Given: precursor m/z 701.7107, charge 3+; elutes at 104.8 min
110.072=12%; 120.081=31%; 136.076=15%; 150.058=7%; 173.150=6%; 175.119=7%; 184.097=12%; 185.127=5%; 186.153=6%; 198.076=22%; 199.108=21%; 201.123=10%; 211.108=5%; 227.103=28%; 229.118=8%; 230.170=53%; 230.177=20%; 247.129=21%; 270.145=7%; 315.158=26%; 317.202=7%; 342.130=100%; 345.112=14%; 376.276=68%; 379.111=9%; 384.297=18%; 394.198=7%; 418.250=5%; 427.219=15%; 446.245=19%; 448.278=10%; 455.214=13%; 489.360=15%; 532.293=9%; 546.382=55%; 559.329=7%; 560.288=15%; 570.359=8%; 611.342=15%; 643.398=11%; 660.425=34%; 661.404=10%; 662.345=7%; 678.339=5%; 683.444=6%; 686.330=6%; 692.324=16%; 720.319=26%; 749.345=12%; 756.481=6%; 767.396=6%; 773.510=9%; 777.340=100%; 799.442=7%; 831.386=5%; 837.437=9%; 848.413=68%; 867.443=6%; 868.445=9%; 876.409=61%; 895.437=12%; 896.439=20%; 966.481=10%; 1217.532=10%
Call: [+229.1629]-SENC[+57.0215]GVPEDLLNGLK[+229.1629], probability 0.99
Elemental formula: C84[13C]8H153N21[15N]2O30S; Calculated mass: 2102.1084 Da; Error: +0.9 ppm; Matched intensity: 59%; Bond coverage: 12 of 14; Protein match: Tetratricopeptide repeat protein 1 (TTC1, Q99614); Position in protein: 5-19; Protein's organism: Homo sapiens
Peak identities: y1 376.276 | y2 489.360 | y3 546.382 | y4 660.425 | y5 773.510 | b1 317.202 | b2 446.245 | b3 560.288 | b4 720.319 | b5 777.340 | b6 876.409 | b9 1217.532 | y4-NH3 643.398 | y5-NH3 756.481 | a2 418.250 | a3 532.293 | a4 692.324 | a5 749.345 | a6 848.413 | internal-PED 342.130 | internal-PEDL 455.214 | intact tag 230.170

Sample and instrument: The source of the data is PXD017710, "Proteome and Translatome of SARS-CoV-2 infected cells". organism=Homo sapiens. Conditions of this sample: run type: fraction series; material: cells; fraction: 3. Proteins were cut into peptides with trypsin. MS instrument: Q Exactive HF | fragmentation: HCD.